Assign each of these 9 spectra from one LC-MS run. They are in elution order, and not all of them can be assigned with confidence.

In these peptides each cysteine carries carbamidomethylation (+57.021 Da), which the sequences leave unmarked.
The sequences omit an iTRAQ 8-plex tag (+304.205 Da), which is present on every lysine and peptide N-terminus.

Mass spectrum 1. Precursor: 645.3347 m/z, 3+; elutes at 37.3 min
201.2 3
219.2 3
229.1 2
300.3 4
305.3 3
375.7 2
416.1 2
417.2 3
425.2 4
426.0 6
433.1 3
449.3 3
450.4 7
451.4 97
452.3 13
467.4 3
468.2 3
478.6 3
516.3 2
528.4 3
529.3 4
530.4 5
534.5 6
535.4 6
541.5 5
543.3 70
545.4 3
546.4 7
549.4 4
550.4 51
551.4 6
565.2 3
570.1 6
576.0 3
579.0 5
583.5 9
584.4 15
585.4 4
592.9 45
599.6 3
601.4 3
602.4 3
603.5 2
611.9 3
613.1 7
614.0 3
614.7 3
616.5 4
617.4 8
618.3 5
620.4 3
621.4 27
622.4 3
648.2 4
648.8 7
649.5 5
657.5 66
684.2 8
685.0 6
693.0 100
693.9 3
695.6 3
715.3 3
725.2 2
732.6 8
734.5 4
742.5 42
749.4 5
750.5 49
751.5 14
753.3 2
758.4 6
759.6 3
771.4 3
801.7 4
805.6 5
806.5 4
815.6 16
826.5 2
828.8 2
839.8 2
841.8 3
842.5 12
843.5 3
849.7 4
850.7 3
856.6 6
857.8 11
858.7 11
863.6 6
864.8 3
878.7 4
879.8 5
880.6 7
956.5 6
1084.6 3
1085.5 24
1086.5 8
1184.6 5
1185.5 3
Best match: M[Dioxidation]DSTANEVEAVK (probable)
Molecular formula: C66[13C]14H136N20[15N]2O30S; Calculated monoisotopic mass: 1932.9924 Da; Precursor error: -5.2 ppm; Neutral mass: 1932.982 Da; Order not fixed by the main ion series: D2-T4
Peak assignments:
451.4: y1
452.3: y1 M+1
468.2: b1
543.3: b7 2+
550.4: y2
551.4: y2 M+1
592.9: b8 2+
621.4: y3
622.4: y3 M+1
657.5: b9 2+
684.2: b10-H2O 2+
693.0: b10 2+
742.5: b11 2+
750.5: y4
751.5: y4 M+1
753.3: b4-H2O
771.4: b4
842.5: b5
843.5: b5 M+1
849.7: y5
956.5: b6
1085.5: b7
1086.5: b7 M+1
1184.6: b8
1185.5: b8 M+1

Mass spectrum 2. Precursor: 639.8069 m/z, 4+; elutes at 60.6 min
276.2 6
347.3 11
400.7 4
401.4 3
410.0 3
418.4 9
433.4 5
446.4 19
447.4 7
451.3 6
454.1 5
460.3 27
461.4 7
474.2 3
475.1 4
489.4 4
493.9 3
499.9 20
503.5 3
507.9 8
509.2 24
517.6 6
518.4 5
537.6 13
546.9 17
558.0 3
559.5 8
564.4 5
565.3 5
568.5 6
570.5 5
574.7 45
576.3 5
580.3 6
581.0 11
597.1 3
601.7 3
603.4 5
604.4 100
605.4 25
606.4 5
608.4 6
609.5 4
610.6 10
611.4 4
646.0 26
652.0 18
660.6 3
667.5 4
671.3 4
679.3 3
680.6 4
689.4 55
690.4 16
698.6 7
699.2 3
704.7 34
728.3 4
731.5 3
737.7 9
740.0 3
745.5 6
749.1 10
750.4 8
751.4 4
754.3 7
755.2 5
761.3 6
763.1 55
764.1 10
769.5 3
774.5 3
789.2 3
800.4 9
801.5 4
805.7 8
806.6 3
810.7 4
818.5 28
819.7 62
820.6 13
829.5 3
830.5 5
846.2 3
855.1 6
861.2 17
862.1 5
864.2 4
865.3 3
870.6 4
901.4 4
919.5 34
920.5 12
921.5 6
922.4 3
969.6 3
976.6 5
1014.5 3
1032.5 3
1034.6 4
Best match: IADPEHDHTGFLTEY[Phospho]VATR (secure)
Molecular formula: C103[13C]7H167N29[15N]O38P; Calculated monoisotopic mass: 2555.2000 Da; Precursor error: -0.6 ppm; Neutral mass: 2555.198 Da; Order not fixed by the main ion series: P4-E5, H6-F11, T18-R19
Peak assignments:
276.2: y2
347.3: y3
418.4: b1
446.4: y4
447.4: y4 M+1
460.3: y7 2+ or b10 3+
489.4: b2
509.2: b11 3+
546.9: b12 3+
604.4: b3
605.4: b3 M+1
610.6: b8 2+ or y10-NH3 2+
652.0: b9-H2O 2+ or y16 3+
689.4: y5
690.4: y5 M+1
704.7: b15 3+
737.7: b16 3+ or y12 2+
763.1: b11 2+
800.4: y6-H2O
818.5: y6
819.7: b12 2+
830.5: b5
861.2: b13-H2O 2+
901.4: y7-H2O
919.5: y7
920.5: y7 M+1
1032.5: y8
1034.6: y17 2+

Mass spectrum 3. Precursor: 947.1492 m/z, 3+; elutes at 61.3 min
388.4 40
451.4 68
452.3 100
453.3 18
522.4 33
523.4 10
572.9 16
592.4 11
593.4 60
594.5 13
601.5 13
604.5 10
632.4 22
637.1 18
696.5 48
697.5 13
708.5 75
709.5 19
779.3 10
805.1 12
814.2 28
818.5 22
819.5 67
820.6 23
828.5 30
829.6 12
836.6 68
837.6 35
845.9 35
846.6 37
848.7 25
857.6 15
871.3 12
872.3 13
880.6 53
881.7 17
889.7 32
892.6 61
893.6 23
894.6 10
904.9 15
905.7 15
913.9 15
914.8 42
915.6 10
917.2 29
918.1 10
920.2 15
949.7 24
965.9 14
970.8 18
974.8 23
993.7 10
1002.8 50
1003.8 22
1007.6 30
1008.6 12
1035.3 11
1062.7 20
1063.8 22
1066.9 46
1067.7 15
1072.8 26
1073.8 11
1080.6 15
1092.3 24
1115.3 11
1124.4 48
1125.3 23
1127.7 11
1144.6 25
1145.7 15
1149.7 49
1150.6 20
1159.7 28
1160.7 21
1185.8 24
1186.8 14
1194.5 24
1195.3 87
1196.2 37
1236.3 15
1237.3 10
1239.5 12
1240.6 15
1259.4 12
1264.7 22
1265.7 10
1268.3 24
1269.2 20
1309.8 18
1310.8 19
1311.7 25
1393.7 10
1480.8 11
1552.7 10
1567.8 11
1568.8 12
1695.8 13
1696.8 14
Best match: M[Oxidation]PFPVN[Deamidated]HGASSEDSLLQDAAK (probable) / MP[Oxidation]FPVN[Deamidated]HGASSEDSLLQDAAK (outside chance)
These differ only in where the modification sits.
Molecular formula: C109[13C]14H195N31[15N]2O41S; Calculated monoisotopic mass: 2838.4319 Da; Precursor error: -2.2 ppm; Neutral mass: 2838.426 Da; Order not fixed by the main ion series: P2-F3, P4-V5
Peak assignments, taking the likeliest candidate:
451.4: y1
452.3: b1
453.3: b1 M+1
522.4: y2
523.4: y2 M+1
572.9: b7 2+
593.4: y3
594.5: y3 M+1
601.5: b8 2+
637.1: b9 2+
696.5: b3
708.5: y4
709.5: y4 M+1
818.5: y5-H2O
819.5: y5-NH3 or y13 2+
836.6: y5
837.6: y5 M+1
845.9: b13 2+
848.7: y14 2+
880.6: b14-H2O 2+
889.7: b14 2+
892.6: b5
893.6: b5 M+1
917.2: y15 2+
949.7: y6
974.8: y16 2+
993.7: b16-H2O 2+
1002.8: b16 2+
1007.6: b6
1008.6: b6 M+1
1062.7: y7
1066.9: b17 2+
1072.8: y18 2+
1124.4: b18 2+
1144.6: b7
1145.7: b7 M+1
1149.7: y8
1150.6: y8 M+1
1159.7: b19 2+
1195.3: b20 2+
1264.7: y9
1265.7: y9 M+1
1393.7: y10
1480.8: y11
1567.8: y12
1568.8: y12 M+1
1695.8: y14
1696.8: y14 M+1

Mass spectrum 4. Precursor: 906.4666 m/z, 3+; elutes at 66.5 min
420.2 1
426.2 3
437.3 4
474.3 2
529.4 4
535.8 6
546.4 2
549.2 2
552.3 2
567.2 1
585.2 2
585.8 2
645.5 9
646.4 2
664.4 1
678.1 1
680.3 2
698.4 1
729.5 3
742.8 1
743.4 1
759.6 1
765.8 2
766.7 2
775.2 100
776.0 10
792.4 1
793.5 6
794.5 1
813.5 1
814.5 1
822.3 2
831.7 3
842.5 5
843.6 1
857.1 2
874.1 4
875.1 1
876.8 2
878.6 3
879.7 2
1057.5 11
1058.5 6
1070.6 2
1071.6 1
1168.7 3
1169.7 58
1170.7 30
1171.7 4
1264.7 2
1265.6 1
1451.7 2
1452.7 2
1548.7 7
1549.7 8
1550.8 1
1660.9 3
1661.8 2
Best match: GAIVPAQEVPPPTVPM[Oxidation]DYSW[Oxidation]AR (outside chance)
Neutral mass: 2716.378 Da
Peak assignments:
535.8: b8 2+
546.4: b3
645.5: b4
646.4: b4 M+1
765.8: y13-H2O 2+
775.2: y13 2+
1057.5: y8
1058.5: y8 M+1
1070.6: b8
1071.6: b8 M+1
1169.7: b9
1170.7: b9 M+1
1451.7: y12
1452.7: y12 M+1
1548.7: y13
1549.7: y13 M+1
1660.9: b14
1661.8: b14 M+1

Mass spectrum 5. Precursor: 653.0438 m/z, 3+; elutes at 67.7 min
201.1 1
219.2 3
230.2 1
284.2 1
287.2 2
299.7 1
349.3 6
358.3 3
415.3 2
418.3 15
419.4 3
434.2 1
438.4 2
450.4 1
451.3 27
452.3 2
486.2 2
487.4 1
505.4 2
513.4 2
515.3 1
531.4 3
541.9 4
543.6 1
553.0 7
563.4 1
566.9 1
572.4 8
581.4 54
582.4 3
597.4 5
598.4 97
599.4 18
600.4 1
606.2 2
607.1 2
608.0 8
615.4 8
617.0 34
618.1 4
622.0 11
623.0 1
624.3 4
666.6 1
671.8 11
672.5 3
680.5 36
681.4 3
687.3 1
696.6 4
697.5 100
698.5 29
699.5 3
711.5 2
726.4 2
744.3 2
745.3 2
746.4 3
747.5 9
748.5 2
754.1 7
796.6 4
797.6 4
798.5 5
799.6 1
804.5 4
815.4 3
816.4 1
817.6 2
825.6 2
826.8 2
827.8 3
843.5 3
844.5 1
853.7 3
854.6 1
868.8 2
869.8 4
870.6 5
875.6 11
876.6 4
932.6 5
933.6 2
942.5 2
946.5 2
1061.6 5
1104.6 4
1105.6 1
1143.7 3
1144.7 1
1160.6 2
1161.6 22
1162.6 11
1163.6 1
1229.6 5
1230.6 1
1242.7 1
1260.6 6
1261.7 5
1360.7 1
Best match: ISELGAGN[Deamidated]GGVVFK (probable)
Molecular formula: C74[13C]14H145N21[15N]2O26; Calculated monoisotopic mass: 1956.1142 Da; Precursor error: -2.3 ppm; Neutral mass: 1956.110 Da; Order not fixed by the main ion series: S2-L4, N8-G9
Peak assignments:
349.3: y3 2+
418.3: b1
419.4: b1 M+1
451.3: y1
452.3: y1 M+1
541.9: y8 2+
553.0: b9 2+
572.4: b10-H2O 2+
581.4: b10 2+
598.4: y2
599.4: y2 M+1
622.0: b11-H2O 2+
671.8: b12-H2O 2+ or b12-NH3 2+
680.5: b12 2+
697.5: y3
698.5: y3 M+1
747.5: b4
748.5: b4 M+1
754.1: b13 2+
796.6: y4
804.5: b5
853.7: y5
854.6: y5 M+1
875.6: b6
876.6: b6 M+1
932.6: b7
933.6: b7 M+1
1104.6: b9
1105.6: b9 M+1
1143.7: b10-H2O
1144.7: b10-H2O M+1
1161.6: b10
1162.6: b10 M+1
1260.6: b11
1261.7: b11 M+1

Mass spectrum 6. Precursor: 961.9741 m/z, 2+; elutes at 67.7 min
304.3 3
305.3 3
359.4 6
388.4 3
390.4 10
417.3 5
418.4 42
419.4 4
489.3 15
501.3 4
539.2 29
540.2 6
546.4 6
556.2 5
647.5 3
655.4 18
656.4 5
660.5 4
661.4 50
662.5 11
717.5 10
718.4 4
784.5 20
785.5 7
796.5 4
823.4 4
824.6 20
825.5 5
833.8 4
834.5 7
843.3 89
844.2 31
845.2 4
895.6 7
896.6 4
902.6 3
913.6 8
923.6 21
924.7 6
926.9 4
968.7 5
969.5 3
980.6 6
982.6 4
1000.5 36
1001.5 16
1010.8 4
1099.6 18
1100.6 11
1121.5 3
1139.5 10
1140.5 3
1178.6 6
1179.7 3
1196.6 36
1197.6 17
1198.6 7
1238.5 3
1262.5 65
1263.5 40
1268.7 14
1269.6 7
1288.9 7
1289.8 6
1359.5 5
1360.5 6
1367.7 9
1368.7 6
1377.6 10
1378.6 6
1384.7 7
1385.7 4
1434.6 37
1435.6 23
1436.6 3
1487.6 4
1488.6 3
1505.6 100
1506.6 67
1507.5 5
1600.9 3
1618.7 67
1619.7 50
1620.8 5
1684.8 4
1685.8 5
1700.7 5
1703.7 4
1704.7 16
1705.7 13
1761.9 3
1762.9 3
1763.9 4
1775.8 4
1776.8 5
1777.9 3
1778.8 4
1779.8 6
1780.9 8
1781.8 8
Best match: IAGDYVSEEVW[Dioxidation]YR (probable)
Molecular formula: C80[13C]7H127N20[15N]O28; Calculated monoisotopic mass: 1921.9365 Da; Precursor error: -1.5 ppm; Neutral mass: 1921.934 Da; Order not fixed by the main ion series: W11-R13
Peak assignments:
390.4: a1
418.4: b1
419.4: b1 M+1
489.3: b2
539.2: y3-NH3
540.2: y3-NH3 M+1
546.4: b3
556.2: y3
655.4: y4
656.4: y4 M+1
661.4: b4
662.5: b4 M+1
784.5: y5
785.5: y5 M+1
796.5: a5
824.6: b5
825.5: b5 M+1
913.6: y6
923.6: b6
924.7: b6 M+1
1000.5: y7
1001.5: y7 M+1
1099.6: y8
1100.6: y8 M+1
1139.5: b8
1140.5: b8 M+1
1262.5: y9
1263.5: y9 M+1
1268.7: b9
1269.6: b9 M+1
1367.7: b10
1368.7: b10 M+1
1377.6: y10
1378.6: y10 M+1
1434.6: y11
1435.6: y11 M+1
1505.6: y12
1506.6: y12 M+1

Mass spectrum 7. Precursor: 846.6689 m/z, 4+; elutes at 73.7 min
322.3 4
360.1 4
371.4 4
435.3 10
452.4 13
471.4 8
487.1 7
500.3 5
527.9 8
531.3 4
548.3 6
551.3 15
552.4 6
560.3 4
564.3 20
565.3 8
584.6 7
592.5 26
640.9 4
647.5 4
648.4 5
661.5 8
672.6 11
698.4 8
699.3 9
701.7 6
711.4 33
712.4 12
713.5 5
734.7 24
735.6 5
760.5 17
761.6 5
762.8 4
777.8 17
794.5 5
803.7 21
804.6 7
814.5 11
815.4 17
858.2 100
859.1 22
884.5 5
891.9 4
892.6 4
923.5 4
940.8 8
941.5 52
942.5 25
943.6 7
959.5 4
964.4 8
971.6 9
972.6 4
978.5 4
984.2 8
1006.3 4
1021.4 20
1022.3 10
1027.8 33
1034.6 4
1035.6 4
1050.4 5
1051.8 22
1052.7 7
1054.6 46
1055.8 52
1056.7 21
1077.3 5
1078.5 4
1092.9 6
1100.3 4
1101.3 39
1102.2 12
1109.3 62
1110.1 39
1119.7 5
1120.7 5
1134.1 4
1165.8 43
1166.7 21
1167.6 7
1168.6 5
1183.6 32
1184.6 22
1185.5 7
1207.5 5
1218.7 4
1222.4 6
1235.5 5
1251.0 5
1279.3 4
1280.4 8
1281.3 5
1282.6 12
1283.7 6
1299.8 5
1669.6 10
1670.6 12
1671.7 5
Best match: FVM[Oxidation]EGGLLDKPDNCPDM[Dioxidation]LFELMR (probable)
Molecular formula: C133[13C]14H235N35[15N]2O45S4; Calculated monoisotopic mass: 3382.6531 Da; Precursor error: -2.0 ppm; Neutral mass: 3382.646 Da; Order not fixed by the main ion series: P11-D12, P15-D16, M17-F19, E20-R23
Peak assignments:
452.4: b1
471.4: b6 2+
531.3: y4-NH3
548.3: y4
551.3: b2
552.4: b2 M+1
592.5: y9 2+
672.6: y10 2+
698.4: b3
777.8: y16 3+ or y12-H2O 2+
815.4: y17 3+
858.2: b10 2+
884.5: b5
923.5: b6-H2O
941.5: b6
942.5: b6 M+1
964.4: b12 2+
971.6: y7
972.6: y7 M+1
1021.4: b13 2+
1051.8: y14 2+
1054.6: b7
1101.3: b14 2+
1109.3: y15 2+
1165.8: y16 2+
1183.6: y9
1184.6: y9 M+1
1222.4: y17 2+
1279.3: y19 2+
1282.6: b9
1283.7: b9 M+1
1669.6: y13
1670.6: y13 M+1

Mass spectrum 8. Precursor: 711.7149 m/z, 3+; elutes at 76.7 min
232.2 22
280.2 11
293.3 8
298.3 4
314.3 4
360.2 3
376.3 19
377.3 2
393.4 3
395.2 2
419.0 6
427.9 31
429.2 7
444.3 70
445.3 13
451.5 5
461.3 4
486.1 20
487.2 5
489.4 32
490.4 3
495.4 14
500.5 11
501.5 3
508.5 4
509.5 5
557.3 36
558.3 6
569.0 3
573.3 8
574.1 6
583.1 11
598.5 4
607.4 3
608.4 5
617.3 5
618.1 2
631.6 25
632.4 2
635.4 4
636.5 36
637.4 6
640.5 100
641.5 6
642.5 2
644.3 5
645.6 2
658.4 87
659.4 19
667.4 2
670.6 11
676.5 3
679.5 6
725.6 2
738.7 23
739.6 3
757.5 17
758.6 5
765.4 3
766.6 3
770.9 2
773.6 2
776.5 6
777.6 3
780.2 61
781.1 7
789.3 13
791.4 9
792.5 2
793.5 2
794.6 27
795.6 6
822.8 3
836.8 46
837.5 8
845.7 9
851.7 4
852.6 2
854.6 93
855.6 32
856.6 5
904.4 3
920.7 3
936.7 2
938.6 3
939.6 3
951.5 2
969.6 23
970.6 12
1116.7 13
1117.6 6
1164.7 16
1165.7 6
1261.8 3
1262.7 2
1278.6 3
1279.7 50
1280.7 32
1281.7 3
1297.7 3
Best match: AIFASGS[Dehydrated]PFDPVTLPDGR (favoured) / AIFAS[Dehydrated]GSPFDPVTLPDGR (outside chance)
These differ only in where the modification sits.
Neutral mass: 2132.123 Da
Peak assignments, taking the likeliest candidate:
232.2: y2
376.3: b1
377.3: b1 M+1
427.9: y8 2+
444.3: y4
445.3: y4 M+1
489.4: b2
490.4: b2 M+1
557.3: y5
558.3: y5 M+1
583.1: b9 2+
607.4: y11 2+
631.6: b10-H2O 2+
636.5: b3
637.4: b3 M+1
640.5: b10 2+
658.4: y6
659.4: y6 M+1
670.6: y13 2+
738.7: b12 2+
757.5: y7
758.6: y7 M+1
776.5: b5-H2O
777.6: b5-H2O M+1
780.2: b13-H2O 2+
789.3: b13 2+
794.6: b5
795.6: b5 M+1
836.8: b14-H2O 2+
845.7: b14 2+
851.7: b6
852.6: b6 M+1
854.6: y8
855.6: y8 M+1
920.7: b7
969.6: y9
970.6: y9 M+1
1116.7: y10
1117.6: y10 M+1
1164.7: b9
1165.7: b9 M+1
1279.7: b10
1280.7: b10 M+1

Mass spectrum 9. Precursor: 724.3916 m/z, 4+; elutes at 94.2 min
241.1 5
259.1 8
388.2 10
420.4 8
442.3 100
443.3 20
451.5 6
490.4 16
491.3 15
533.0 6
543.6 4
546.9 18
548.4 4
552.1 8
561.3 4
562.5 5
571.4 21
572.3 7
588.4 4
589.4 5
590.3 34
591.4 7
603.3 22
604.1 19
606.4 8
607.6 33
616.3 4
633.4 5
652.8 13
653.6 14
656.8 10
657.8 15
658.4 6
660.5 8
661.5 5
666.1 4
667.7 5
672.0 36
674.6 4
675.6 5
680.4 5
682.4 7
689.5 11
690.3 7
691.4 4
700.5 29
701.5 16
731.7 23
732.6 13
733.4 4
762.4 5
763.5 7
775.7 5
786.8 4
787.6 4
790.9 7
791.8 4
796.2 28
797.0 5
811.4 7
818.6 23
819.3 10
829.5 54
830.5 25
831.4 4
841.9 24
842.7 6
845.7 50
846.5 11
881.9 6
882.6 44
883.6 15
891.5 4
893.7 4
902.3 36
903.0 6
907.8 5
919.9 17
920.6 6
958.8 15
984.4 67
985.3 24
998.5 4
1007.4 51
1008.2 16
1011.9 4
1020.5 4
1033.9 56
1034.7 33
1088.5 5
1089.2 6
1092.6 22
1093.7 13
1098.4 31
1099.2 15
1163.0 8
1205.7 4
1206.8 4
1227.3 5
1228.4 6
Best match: none found
Neutral mass: 2893.537 Da

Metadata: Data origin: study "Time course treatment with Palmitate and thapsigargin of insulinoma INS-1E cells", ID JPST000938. The specimen is from Rattus rattus. Experimental condition: material: INS-1E insulinoma cells; strain: INS-1E. Protease used: trypsin. Peptides were fragmented with CID and the spectra were recorded on LTQ Orbitrap Velos. Fragment masses are of low resolution, good to about 0.5 m/z.